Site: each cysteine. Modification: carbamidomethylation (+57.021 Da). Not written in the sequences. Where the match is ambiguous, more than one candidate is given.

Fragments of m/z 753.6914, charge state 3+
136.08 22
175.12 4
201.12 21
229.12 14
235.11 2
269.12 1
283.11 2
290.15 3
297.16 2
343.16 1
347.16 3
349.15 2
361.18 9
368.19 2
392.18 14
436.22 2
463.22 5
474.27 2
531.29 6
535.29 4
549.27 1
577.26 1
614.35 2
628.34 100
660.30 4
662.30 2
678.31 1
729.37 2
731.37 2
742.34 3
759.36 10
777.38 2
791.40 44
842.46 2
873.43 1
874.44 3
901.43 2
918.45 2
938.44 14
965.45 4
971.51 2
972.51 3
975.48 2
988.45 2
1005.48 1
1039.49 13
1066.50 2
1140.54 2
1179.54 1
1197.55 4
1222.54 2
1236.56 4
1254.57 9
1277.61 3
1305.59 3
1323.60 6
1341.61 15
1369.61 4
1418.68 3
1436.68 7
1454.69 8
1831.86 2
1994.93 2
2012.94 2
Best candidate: no peptide assigned

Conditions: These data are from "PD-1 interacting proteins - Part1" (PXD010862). Species of origin: Mus musculus. Conditions of this sample: material: CD4+ effector T cells; extract: Strep-Tactin affinity purification of PD-1 complexes. Cleavage enzyme: trypsin. Which instrument? Orbitrap Fusion Lumos. These are deconvoluted peaks, so an ion of higher charge, the precursor included, can appear at its 1+ m/z.